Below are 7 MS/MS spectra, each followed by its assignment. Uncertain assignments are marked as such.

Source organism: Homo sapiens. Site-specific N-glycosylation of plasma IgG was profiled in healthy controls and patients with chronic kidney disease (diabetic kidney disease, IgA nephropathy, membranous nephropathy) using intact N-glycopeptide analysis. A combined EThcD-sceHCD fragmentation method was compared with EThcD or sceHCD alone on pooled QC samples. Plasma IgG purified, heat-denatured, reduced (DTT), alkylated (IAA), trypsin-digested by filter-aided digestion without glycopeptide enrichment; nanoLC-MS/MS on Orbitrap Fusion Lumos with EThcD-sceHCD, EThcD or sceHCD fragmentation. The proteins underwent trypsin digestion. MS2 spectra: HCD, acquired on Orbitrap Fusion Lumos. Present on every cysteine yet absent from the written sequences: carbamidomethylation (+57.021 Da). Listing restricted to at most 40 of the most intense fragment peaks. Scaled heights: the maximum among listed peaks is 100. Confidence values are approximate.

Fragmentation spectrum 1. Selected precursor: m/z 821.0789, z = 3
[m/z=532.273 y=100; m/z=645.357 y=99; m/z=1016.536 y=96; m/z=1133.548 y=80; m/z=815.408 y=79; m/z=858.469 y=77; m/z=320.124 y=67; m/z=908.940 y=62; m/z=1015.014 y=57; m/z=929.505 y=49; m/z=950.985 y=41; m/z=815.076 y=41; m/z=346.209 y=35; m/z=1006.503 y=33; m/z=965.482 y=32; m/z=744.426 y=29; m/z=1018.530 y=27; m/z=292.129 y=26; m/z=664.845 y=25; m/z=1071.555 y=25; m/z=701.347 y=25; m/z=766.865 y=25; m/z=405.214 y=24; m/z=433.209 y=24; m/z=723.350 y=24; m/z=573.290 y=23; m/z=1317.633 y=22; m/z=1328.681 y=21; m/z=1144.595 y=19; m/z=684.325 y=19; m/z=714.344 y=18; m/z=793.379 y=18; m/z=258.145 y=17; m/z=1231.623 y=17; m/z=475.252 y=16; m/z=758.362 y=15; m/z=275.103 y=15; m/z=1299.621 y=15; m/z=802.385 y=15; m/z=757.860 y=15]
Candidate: NLDGSIHYGSLQSWLRVTEER picked at isotope +1
How sure: long shot, 35%
Other candidates: N[Deamidated]LDGSIHYGSLQSWLRVTEER [long shot, 15%]; NLDGSIHYGSLQ[Deamidated]SWLRVTEER [long shot, 5%]; other [toss-up, 45%]
Labelled peaks (best match):
[m/z=532.273 y=100 label=n/a; m/z=645.357 y=99 label=n/a; m/z=1016.536 y=96 label=n/a; m/z=1133.548 y=80 label=n/a; m/z=815.408 y=79 label=parent-NH3+++ 13C; m/z=858.469 y=77 label=n/a; m/z=320.124 y=67 label=n/a; m/z=908.940 y=62 label=n/a; m/z=1015.014 y=57 label=n/a; m/z=929.505 y=49 label=n/a; m/z=950.985 y=41 label=n/a; m/z=815.076 y=41 label=parent-NH3+++; m/z=346.209 y=35 label=n/a; m/z=1006.503 y=33 label=n/a; m/z=965.482 y=32 label=n/a; m/z=744.426 y=29 label=n/a; m/z=1018.530 y=27 label=n/a; m/z=292.129 y=26 label=n/a; m/z=664.845 y=25 label=n/a; m/z=1071.555 y=25 label=y8-NH3; m/z=701.347 y=25 label=n/a; m/z=766.865 y=25 label=n/a; m/z=405.214 y=24 label=n/a; m/z=433.209 y=24 label=y3; m/z=723.350 y=24 label=n/a; m/z=573.290 y=23 label=n/a; m/z=1317.633 y=22 label=n/a; m/z=1328.681 y=21 label=n/a; m/z=1144.595 y=19 label=n/a; m/z=684.325 y=19 label=n/a; m/z=714.344 y=18 label=n/a; m/z=793.379 y=18 label=n/a; m/z=258.145 y=17 label=n/a; m/z=1231.623 y=17 label=n/a; m/z=475.252 y=16 label=n/a; m/z=758.362 y=15 label=n/a; m/z=275.103 y=15 label=n/a; m/z=1299.621 y=15 label=n/a; m/z=802.385 y=15 label=n/a; m/z=757.860 y=15 label=n/a]

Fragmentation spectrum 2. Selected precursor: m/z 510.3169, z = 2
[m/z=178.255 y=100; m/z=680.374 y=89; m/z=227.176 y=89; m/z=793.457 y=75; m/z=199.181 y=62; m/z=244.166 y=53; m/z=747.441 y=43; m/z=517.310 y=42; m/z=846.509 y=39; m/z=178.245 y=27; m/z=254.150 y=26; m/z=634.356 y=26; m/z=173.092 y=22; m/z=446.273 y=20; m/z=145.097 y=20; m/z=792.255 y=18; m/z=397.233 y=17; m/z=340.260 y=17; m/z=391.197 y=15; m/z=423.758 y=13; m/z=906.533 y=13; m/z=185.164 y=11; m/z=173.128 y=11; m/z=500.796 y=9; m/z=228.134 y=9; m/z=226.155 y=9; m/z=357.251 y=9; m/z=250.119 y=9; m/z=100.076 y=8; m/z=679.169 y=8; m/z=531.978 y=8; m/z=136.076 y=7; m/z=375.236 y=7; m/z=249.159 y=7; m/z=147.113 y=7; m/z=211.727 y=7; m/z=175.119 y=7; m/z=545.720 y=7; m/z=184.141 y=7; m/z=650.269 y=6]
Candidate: none found

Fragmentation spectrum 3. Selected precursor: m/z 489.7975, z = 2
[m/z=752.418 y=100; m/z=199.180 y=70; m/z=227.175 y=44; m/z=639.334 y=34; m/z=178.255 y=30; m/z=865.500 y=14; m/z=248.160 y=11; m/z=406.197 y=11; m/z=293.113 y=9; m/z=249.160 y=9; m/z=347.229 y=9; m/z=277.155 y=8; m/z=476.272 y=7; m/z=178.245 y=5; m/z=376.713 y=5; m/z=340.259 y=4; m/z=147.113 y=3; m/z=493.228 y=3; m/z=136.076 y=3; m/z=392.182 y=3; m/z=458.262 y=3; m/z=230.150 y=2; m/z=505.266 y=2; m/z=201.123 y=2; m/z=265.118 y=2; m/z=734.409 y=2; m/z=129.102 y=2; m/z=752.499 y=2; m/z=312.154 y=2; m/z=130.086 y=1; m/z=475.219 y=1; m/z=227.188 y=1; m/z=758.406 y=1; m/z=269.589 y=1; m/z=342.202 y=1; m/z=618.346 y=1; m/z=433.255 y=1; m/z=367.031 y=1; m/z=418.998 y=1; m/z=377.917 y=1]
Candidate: unassigned

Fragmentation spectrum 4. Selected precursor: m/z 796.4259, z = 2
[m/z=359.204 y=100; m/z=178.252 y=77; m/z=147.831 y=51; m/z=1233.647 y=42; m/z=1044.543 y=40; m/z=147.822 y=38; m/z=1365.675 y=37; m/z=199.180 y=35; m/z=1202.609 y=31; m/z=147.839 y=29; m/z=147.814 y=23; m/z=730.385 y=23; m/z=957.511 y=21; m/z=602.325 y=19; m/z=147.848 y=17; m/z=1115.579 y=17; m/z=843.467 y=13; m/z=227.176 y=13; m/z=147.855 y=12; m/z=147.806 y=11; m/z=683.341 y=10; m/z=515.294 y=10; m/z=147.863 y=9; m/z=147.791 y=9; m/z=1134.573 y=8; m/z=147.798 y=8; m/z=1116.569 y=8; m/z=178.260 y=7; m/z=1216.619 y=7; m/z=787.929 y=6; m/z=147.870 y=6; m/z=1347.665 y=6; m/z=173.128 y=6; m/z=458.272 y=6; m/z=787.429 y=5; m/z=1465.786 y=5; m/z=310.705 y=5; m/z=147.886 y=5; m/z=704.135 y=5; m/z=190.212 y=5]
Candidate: LIYSASNLQSGVPSR
How sure: near certain, 99%
Error: +0.4 ppm
Labelled peaks:
[m/z=359.204 y=100 label=y3; m/z=178.252 y=77 label=n/a; m/z=147.831 y=51 label=n/a; m/z=1233.647 y=42 label=b12; m/z=1044.543 y=40 label=y10; m/z=147.822 y=38 label=n/a; m/z=1365.675 y=37 label=y13; m/z=199.180 y=35 label=a2; m/z=1202.609 y=31 label=y12; m/z=147.839 y=29 label=n/a; m/z=147.814 y=23 label=n/a; m/z=730.385 y=23 label=y7; m/z=957.511 y=21 label=y9; m/z=602.325 y=19 label=y6; m/z=147.848 y=17 label=n/a; m/z=1115.579 y=17 label=y11; m/z=843.467 y=13 label=y8; m/z=227.176 y=13 label=b2; m/z=147.855 y=12 label=n/a; m/z=147.806 y=11 label=n/a; m/z=683.341 y=10 label=y13++; m/z=515.294 y=10 label=y5; m/z=147.863 y=9 label=n/a; m/z=147.791 y=9 label=n/a; m/z=1134.573 y=8 label=b11; m/z=147.798 y=8 label=n/a; m/z=1116.569 y=8 label=b11-H2O; m/z=178.260 y=7 label=n/a; m/z=1216.619 y=7 label=b12-NH3; m/z=787.929 y=6 label=n/a; m/z=147.870 y=6 label=n/a; m/z=1347.665 y=6 label=y13-H2O; m/z=173.128 y=6 label=n/a; m/z=458.272 y=6 label=y4; m/z=787.429 y=5 label=n/a; m/z=1465.786 y=5 label=n/a; m/z=310.705 y=5 label=n/a; m/z=147.886 y=5 label=n/a; m/z=704.135 y=5 label=n/a; m/z=190.212 y=5 label=n/a]

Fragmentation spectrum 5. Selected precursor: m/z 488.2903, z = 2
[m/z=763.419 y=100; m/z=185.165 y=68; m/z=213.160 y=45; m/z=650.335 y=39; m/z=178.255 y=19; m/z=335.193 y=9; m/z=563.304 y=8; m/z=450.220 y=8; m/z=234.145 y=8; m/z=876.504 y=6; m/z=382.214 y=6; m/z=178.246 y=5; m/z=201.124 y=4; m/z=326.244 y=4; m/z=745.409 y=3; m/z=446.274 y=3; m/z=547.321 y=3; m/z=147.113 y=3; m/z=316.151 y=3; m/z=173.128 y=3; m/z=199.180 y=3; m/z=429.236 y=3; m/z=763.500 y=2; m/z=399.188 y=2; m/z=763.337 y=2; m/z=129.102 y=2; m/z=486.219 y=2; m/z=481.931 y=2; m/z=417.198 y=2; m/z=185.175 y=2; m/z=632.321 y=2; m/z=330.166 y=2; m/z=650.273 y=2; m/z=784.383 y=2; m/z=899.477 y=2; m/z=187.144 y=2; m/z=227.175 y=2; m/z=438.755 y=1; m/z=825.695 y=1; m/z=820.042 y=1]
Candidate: LVLSSEKTV
How sure: toss-up, 60%
Other candidates: other [toss-up, 40%]
Labelled peaks:
[m/z=763.419 y=100 label=y7; m/z=185.165 y=68 label=a2; m/z=213.160 y=45 label=b2; m/z=650.335 y=39 label=y6; m/z=178.255 y=19 label=n/a; m/z=335.193 y=9 label=n/a; m/z=563.304 y=8 label=y5; m/z=450.220 y=8 label=n/a; m/z=234.145 y=8 label=n/a; m/z=876.504 y=6 label=n/a; m/z=382.214 y=6 label=y7++; m/z=178.246 y=5 label=n/a; m/z=201.124 y=4 label=y2-H2O; m/z=326.244 y=4 label=b3; m/z=745.409 y=3 label=y7-H2O; m/z=446.274 y=3 label=n/a; m/z=547.321 y=3 label=n/a; m/z=147.113 y=3 label=n/a; m/z=316.151 y=3 label=n/a; m/z=173.128 y=3 label=n/a; m/z=199.180 y=3 label=n/a; m/z=429.236 y=3 label=n/a; m/z=763.500 y=2 label=n/a; m/z=399.188 y=2 label=n/a; m/z=763.337 y=2 label=n/a; m/z=129.102 y=2 label=n/a; m/z=486.219 y=2 label=n/a; m/z=481.931 y=2 label=n/a; m/z=417.198 y=2 label=int LSSE; m/z=185.175 y=2 label=n/a; m/z=632.321 y=2 label=y6-H2O; m/z=330.166 y=2 label=n/a; m/z=650.273 y=2 label=n/a; m/z=784.383 y=2 label=n/a; m/z=899.477 y=2 label=n/a; m/z=187.144 y=2 label=n/a; m/z=227.175 y=2 label=n/a; m/z=438.755 y=1 label=n/a; m/z=825.695 y=1 label=n/a; m/z=820.042 y=1 label=n/a]

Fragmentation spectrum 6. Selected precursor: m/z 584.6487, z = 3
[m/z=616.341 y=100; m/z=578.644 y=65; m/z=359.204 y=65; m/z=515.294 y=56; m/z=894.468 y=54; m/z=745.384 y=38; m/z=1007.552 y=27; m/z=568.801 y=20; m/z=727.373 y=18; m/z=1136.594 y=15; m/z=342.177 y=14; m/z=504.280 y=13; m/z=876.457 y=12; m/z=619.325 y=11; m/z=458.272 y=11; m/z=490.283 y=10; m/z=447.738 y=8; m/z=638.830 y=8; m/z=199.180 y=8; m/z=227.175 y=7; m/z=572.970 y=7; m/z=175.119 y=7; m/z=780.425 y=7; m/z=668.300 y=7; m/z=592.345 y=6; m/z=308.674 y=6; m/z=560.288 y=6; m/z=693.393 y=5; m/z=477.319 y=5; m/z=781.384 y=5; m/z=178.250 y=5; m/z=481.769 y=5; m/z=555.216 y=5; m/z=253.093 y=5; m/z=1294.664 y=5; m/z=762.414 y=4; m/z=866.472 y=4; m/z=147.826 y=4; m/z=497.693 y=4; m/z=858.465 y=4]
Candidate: unassigned

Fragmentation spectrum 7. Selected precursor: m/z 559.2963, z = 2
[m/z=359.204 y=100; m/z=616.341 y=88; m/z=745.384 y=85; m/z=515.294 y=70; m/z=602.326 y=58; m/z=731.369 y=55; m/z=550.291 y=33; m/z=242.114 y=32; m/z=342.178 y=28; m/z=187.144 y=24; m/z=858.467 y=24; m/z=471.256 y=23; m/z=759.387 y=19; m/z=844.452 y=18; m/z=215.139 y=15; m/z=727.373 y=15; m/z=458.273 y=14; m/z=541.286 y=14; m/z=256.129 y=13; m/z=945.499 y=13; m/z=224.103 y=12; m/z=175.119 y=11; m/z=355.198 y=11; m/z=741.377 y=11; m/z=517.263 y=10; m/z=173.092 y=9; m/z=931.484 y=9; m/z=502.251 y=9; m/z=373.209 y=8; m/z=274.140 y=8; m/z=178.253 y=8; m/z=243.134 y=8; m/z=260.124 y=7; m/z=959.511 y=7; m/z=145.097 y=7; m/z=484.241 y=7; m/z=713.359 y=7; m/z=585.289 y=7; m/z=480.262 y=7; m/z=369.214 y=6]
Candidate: ASTLE[Methyl]SGVPSR
How sure: likely, 65%
Other candidates: other [long shot, 35%]
Labelled peaks:
[m/z=359.204 y=100 label=y3; m/z=616.341 y=88 label=n/a; m/z=745.384 y=85 label=y7; m/z=515.294 y=70 label=y5; m/z=602.326 y=58 label=y6; m/z=731.369 y=55 label=n/a; m/z=550.291 y=33 label=parent-H2O++; m/z=242.114 y=32 label=b3-H2O; m/z=342.178 y=28 label=y3-NH3; m/z=187.144 y=24 label=int TL-CO; m/z=858.467 y=24 label=y8; m/z=471.256 y=23 label=y9-H2O++; m/z=759.387 y=19 label=b8; m/z=844.452 y=18 label=n/a; m/z=215.139 y=15 label=int TL; m/z=727.373 y=15 label=y7-H2O; m/z=458.273 y=14 label=y4; m/z=541.286 y=14 label=n/a; m/z=256.129 y=13 label=n/a; m/z=945.499 y=13 label=n/a; m/z=224.103 y=12 label=n/a; m/z=175.119 y=11 label=y1; m/z=355.198 y=11 label=b4-H2O; m/z=741.377 y=11 label=b8-H2O; m/z=517.263 y=10 label=n/a; m/z=173.092 y=9 label=n/a; m/z=931.484 y=9 label=n/a; m/z=502.251 y=9 label=n/a; m/z=373.209 y=8 label=b4; m/z=274.140 y=8 label=n/a; m/z=178.253 y=8 label=n/a; m/z=243.134 y=8 label=n/a; m/z=260.124 y=7 label=b3; m/z=959.511 y=7 label=y9; m/z=145.097 y=7 label=n/a; m/z=484.241 y=7 label=n/a; m/z=713.359 y=7 label=n/a; m/z=585.289 y=7 label=b6-H2O; m/z=480.262 y=7 label=y9++; m/z=369.214 y=6 label=n/a]